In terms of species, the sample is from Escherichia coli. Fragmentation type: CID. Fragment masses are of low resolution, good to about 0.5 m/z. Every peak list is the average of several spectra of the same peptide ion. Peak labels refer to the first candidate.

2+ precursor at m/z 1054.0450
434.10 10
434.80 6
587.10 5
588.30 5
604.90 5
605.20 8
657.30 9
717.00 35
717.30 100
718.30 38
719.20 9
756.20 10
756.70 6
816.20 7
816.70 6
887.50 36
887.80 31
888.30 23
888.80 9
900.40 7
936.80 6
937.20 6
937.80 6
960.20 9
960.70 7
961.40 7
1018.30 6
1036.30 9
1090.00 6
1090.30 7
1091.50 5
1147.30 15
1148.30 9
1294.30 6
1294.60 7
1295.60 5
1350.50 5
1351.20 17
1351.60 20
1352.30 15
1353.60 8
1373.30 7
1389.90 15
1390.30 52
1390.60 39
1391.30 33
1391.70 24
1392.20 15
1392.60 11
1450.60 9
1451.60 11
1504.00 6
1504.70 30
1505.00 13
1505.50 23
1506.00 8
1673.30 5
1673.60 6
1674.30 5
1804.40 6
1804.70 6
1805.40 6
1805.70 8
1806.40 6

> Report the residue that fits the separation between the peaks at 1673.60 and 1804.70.
The observed gap, 131.10, agrees with the residue mass of methionine (M), 131.04.

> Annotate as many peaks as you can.
434.10 -> y4, 717.30 -> y7 +PSV, 816.20 -> y8 +V, 1090.30 -> y10 +C(+57.02)N, 1147.30 -> y11 +G, 1294.60 -> y12 +F, 1351.60 -> y13 +G, 1450.60 -> y14 +V, 887.50 -> y17²⁺ +PLI, 936.80 -> y18²⁺ +V, 657.30 -> b6, 756.20 -> b7 +V, 960.20 -> b9 +GF, 1390.30 -> b13, 1673.60 -> b16 +PSV, 1804.70 -> b17 +M, 718.30 -> y7 M+1, 1091.50 -> y10 M+1, 1148.30 -> y11 M+1, 1295.60 -> y12 M+1

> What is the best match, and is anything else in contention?
SFVPLIVGFGC(+57.02)NVPSVMGAR (0.99)

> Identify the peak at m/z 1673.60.
The m/z 1673.60 peak is b16, meaning the first 16 residues (SFVPLIVGFGCNVPSV), charge 1+.